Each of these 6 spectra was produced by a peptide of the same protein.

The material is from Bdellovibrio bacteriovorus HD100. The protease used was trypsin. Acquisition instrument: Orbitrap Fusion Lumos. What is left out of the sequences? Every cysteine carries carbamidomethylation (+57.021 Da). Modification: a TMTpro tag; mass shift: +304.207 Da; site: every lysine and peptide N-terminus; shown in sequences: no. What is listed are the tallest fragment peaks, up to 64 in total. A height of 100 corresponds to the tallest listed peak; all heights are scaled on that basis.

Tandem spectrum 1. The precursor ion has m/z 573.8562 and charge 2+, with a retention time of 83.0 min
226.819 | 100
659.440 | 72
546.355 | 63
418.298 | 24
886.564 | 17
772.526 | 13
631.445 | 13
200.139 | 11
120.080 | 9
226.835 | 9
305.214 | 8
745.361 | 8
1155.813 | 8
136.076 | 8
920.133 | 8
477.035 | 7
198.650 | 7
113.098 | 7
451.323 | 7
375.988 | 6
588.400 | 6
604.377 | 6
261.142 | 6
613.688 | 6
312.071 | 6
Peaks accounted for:
- y2+ +IE, 261.142
- b1+ +I, 418.298
- b2+ +Q, 546.355
- b3+ +I, 659.440
- b4+ +I, 772.526
- b5+ +N, 886.564
- a3+, 631.445
- intact tag, 305.214
Sequences that fit:
* IQIINIE [fairly high]

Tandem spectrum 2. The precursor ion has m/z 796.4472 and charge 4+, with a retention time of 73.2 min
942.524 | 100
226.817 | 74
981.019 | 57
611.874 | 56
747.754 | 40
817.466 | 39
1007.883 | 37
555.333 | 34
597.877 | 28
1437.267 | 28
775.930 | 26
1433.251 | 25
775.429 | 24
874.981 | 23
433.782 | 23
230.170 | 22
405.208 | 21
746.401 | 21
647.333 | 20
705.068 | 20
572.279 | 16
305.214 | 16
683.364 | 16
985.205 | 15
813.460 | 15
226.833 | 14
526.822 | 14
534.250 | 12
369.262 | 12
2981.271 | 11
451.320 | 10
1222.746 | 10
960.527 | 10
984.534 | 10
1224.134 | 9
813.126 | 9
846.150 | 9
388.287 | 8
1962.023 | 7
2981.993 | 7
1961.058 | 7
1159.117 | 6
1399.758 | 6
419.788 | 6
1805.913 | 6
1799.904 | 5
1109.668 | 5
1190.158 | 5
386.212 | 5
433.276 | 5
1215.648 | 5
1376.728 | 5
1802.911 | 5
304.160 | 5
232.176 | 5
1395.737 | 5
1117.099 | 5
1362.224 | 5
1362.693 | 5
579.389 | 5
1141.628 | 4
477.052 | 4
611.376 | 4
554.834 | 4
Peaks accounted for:
- y2+ +ER, 304.160
- y3+ +T, 405.208
- y4+ +E, 534.250
- y5+ +I, 647.333
- y6+ +V, 746.401
- y8+ +PV, 942.524
- y11++ +MKQ, 817.466
- y12++ +D, 874.981
- y14++ +PD, 981.019
- y17++ +WGL, 1159.117
- b1++ +K, 369.262
- b2++ +E, 433.782
- b3++ +W, 526.822
- b4+ +G, 1109.668
- b4++, 555.333
- b5+ +L, 1222.746
- b5++, 611.874
- b8++ +PDD, 775.429
- b10+++ +MK, 705.068
- b11+++ +Q, 747.754
- b13+++ +PV, 813.126
- b14+++ +V, 846.150
- intact tag, 305.214
- b8++ iso1, 775.930
- b13+++ iso1, 813.460
Sequences that fit:
* KEWGLPDDMKQPVVIETER [high]

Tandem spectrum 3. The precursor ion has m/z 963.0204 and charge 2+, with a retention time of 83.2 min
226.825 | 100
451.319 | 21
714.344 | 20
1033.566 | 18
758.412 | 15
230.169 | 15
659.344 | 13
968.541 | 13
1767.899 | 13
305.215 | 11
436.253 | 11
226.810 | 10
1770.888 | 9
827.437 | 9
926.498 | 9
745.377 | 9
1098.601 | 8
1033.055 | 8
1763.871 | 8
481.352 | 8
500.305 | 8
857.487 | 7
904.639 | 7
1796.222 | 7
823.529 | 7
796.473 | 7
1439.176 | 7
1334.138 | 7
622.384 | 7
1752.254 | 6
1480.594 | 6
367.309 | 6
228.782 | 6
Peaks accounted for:
- y1+ +K, 451.319
- y3+ +NG, 622.384
- y7+, 1098.601
- b1+ +M, 436.253
- b3+ +YD, 714.344
- b4+ +I, 827.437
- b5+ +V, 926.498
- intact tag, 305.215
Sequences that fit:
* MYDIVTEFNGK [high]

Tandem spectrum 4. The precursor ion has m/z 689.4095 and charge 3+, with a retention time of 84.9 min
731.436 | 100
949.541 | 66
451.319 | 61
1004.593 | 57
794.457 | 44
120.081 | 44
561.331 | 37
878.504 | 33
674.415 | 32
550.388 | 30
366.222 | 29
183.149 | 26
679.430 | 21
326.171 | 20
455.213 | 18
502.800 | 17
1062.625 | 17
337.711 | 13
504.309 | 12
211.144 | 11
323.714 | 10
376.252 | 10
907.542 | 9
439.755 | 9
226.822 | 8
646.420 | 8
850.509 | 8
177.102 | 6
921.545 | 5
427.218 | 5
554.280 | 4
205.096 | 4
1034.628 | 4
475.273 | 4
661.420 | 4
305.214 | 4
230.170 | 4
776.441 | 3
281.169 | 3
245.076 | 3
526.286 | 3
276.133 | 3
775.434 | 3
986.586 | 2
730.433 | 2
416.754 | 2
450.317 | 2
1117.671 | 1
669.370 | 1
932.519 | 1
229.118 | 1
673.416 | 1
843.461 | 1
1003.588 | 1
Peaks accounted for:
- y1+ +K, 451.319
- y2+ +V, 550.388
- y3+ +E, 679.430
- y4+ +D, 794.457
- y5+ +I, 907.542
- y6+ +P, 1004.593
- y6++, 502.800
- y7+ +I, 1117.671
- b1+ +A, 376.252
- b2+ +Q, 504.309
- b3+ +G, 561.331
- b4+ +I, 674.415
- b5+ +G, 731.436
- b6+ +F, 878.504
- b7+ +A, 949.541
- b8+ +I, 1062.625
- y3-H2O+, 661.420
- y4-H2O+, 776.441
- y6-H2O+, 986.586
- b7-NH3+, 932.519
- a4+, 646.420
- a6+, 850.509
- a7+, 921.545
- a8+, 1034.628
- internal GF-CO, 177.102
- internal IP-CO, 183.149
- internal GF, 205.096
- internal IP, 211.144
- internal ID, 229.118
- internal DE, 245.076
- internal GFA, 276.133
- internal PID, 326.171
- internal PIDE, 455.213
- internal PIDEV, 554.280
- F immonium, 120.081
- intact tag, 305.214
Sequences that fit:
* AQGIGFAIPIDEVK [high]

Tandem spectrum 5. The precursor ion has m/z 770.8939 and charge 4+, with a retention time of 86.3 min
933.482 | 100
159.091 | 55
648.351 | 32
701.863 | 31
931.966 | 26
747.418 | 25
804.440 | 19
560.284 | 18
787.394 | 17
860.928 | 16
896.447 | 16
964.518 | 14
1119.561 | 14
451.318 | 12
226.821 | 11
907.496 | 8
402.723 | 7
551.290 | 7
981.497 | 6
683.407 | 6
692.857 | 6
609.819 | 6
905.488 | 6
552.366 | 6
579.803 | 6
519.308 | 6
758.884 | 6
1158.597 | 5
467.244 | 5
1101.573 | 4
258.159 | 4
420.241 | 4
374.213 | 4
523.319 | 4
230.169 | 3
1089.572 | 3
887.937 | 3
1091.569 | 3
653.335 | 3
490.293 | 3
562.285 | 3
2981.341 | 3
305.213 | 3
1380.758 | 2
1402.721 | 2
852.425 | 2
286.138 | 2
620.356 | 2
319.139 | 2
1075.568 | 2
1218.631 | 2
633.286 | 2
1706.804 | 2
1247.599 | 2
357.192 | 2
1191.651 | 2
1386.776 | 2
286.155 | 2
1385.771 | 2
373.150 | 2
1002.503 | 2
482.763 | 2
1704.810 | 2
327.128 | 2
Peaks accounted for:
- y1+ +K, 451.318
- y2+ +T, 552.366
- y3+ +M, 683.407
- y5+ +HS, 907.496
- y6+ +G, 964.518
- y6++, 482.763
- y7+ +H, 1101.573
- y7++, 551.290
- y8+ +G, 1158.597
- y8++, 579.803
- y9++ +F, 653.335
- y10+ +P, 1402.721
- y10++, 701.863
- y11++ +N, 758.884
- y12++ +G, 787.394
- y13++ +F, 860.928
- y14++ +A, 896.447
- y15++ +A, 931.966
- y16++ +V, 981.497
- b1+ +D, 420.241
- b2+ +V, 519.308
- b3+ +E, 648.351
- b4+ +V, 747.418
- b5+ +G, 804.440
- b6+ +E, 933.482
- b7+ +W, 1119.561
- b8+ +V, 1218.631
- y10-H2O++, 692.857
- y14-NH3++, 887.937
- a3+, 620.356
- a6+, 905.488
- a7+, 1091.569
- internal WV-CO, 258.159
- internal EVG, 286.138
- internal WV, 286.155
- internal FGN, 319.139
- internal WVA, 357.192
- internal GEW, 373.150
- internal PFGHGH, 633.286
- W immonium, 159.091
- intact tag, 305.213
Sequences that fit:
* DVEVGEWVAAFGNPFGHGHSMTK [high]

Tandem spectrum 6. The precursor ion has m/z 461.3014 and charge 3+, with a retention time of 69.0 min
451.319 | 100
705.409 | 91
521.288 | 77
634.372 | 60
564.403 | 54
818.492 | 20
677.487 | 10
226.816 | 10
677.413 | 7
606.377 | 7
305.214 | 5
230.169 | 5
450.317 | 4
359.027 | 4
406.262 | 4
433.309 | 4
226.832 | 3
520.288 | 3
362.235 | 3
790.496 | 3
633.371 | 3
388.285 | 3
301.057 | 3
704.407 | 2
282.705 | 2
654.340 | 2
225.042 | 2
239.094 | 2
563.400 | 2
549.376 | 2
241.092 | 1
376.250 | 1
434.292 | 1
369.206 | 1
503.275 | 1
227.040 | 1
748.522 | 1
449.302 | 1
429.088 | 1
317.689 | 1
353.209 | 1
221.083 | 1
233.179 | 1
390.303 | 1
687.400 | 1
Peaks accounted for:
- y1+ +K, 451.319
- y2+ +I, 564.403
- y2++, 282.705
- y3+ +L, 677.487
- y4+ +A, 748.522
- b1+ +T, 406.262
- b2+ +D, 521.288
- b3+ +I, 634.372
- b4+ +A, 705.409
- b5+ +L, 818.492
- y1-H2O+, 433.309
- y1-NH3+, 434.292
- b2-H2O+, 503.275
- b4-H2O+, 687.400
- a3+, 606.377
- a4+, 677.413
- a5+, 790.496
- intact tag, 305.214
Sequences that fit:
* TDIALIK [high]

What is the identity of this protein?
Probable periplasmic serine endoprotease DegP-like (algY, Q6MJH7).

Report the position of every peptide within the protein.
TDIALIK (147-153), DVEVGEWVAAFGNPFGHGHSMTK (170-192), AQGIGFAIPIDEVK (244-257), MYDIVTEFNGK (315-325), KEWGLPDDMKQPVVIETER (402-420), IQIINIE (468-474).

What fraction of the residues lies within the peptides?
81 of 474 residues, which is 17%.